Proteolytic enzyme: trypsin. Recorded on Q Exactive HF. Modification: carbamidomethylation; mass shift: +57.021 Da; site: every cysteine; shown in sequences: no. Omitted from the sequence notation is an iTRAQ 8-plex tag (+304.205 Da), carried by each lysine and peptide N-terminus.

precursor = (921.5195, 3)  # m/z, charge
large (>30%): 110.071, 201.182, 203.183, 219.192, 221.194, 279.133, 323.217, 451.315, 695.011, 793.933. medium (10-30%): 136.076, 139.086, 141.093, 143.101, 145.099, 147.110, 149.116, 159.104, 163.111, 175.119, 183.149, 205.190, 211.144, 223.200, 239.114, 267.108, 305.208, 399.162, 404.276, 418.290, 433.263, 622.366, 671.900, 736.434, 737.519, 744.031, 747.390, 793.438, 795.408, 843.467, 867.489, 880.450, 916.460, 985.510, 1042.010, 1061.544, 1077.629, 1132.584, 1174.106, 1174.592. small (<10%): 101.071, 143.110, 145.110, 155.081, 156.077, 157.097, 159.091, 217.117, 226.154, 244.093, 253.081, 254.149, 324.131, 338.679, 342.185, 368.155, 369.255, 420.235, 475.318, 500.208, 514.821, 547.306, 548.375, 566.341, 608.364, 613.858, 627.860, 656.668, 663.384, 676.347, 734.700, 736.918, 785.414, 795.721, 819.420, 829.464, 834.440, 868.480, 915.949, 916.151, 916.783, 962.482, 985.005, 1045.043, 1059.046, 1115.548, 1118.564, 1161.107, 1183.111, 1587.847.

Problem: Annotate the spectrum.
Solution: 451.315 y(1) +K | 566.341 y(2) +D | 867.489 y(5) +MIG | 1077.629 y(7) +PI | 737.519 b(1) +K | 369.255 b(1)²⁺ | 514.821 b(3)²⁺ +YQ | 622.366 b(5)²⁺ +SQ | 671.900 b(6)²⁺ +V | 793.933 b(8)²⁺ +ED | 843.467 b(9)²⁺ +V | 613.858 b(5)-NH3²⁺ | 663.384 b(6)-NH3²⁺ | 785.414 b(8)-NH3²⁺ | 101.071 immonium Q | 136.076 immonium Y

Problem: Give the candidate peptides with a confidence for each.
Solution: KYQSQVEDVPIMIGDK
Conf.: 99%

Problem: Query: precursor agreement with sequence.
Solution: -3.1 ppm, based on a calculated m/z of 921.5224.

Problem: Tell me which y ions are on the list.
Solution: y1, y2, y5 and y7.

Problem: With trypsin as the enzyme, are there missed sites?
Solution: The peptide has 1, after K1.

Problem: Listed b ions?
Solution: b1, b3, b5, b6, b8 and b9.